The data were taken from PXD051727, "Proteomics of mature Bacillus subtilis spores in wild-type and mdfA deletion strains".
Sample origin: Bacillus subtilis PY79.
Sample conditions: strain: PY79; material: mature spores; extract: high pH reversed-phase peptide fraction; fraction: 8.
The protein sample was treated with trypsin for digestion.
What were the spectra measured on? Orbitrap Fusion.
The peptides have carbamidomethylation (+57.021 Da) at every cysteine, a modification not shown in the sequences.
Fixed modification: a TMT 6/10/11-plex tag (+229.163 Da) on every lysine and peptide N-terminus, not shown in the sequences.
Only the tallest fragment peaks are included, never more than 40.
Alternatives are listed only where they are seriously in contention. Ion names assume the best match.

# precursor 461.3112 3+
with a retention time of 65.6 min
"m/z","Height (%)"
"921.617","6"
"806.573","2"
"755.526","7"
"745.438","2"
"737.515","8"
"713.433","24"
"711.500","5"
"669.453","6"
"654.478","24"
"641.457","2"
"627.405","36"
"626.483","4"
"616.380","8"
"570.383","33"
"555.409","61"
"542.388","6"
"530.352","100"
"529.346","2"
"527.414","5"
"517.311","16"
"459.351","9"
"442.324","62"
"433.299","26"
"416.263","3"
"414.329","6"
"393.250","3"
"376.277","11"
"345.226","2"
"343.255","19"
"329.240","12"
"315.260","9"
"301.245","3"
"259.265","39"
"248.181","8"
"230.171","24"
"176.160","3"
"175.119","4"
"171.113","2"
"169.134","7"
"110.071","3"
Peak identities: 230.171 (intact tag), 315.260 (a1), 343.255 (b1), 376.277 (y1), 414.329 (a2), 433.299 (y2), 442.324 (b2), 527.414 (a3), 530.352 (y3), 555.409 (b3), 626.483 (a4), 627.405 (y4), 654.478 (b4), 737.515 (b5-H2O), 755.526 (b5)
Match: IVLVTPPGK, 0.99
Theoretical neutral mass: 1380.9110 Da
Cleavages seen: 8 of 8
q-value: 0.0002
Protein match: Histidinol dehydrogenase (hisD, O34651)
Protein's organism: Bacillus subtilis
Order taken from the database: none